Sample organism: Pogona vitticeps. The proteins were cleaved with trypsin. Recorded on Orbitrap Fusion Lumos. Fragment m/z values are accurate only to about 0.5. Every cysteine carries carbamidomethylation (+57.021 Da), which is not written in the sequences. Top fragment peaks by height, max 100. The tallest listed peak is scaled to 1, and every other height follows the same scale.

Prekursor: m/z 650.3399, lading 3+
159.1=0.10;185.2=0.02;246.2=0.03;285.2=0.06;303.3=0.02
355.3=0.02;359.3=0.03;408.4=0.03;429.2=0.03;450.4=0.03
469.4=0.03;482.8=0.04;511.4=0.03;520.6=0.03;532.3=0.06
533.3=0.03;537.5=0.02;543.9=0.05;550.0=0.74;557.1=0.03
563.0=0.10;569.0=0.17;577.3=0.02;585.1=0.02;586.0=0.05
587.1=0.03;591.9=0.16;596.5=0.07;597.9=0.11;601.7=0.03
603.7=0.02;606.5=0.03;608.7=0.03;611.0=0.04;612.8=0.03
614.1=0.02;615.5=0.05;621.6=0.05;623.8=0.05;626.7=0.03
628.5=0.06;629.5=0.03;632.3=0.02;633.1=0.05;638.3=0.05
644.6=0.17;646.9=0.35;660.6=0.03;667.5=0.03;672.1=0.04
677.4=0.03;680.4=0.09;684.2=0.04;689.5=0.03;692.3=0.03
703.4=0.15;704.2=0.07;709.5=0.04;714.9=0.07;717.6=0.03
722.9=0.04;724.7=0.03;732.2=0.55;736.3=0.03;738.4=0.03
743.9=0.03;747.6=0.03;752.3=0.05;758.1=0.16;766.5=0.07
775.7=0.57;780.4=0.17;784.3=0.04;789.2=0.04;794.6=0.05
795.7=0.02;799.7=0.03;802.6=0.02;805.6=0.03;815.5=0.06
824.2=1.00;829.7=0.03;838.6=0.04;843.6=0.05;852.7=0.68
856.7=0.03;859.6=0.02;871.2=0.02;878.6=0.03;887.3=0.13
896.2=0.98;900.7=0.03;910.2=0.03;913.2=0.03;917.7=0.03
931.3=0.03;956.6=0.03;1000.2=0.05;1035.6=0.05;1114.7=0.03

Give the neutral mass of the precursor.
First m/z − 1.00728, then × 3: 1947.998 Da.

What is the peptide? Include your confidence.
{"SASGPSGITQVRVSSVSSSR": "secure, 99%"}

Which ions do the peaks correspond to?
159.1 b2
246.2 b3
303.3 b4
550.0 y16³⁺
569.0 y17³⁺
591.9 y18-H2O³⁺
597.9 y18³⁺
644.6 precursor-H2O³⁺
646.9 y12²⁺
703.4 y13²⁺
732.2 y14²⁺
775.7 y15²⁺
824.2 y16²⁺
852.7 y17²⁺
896.2 y18²⁺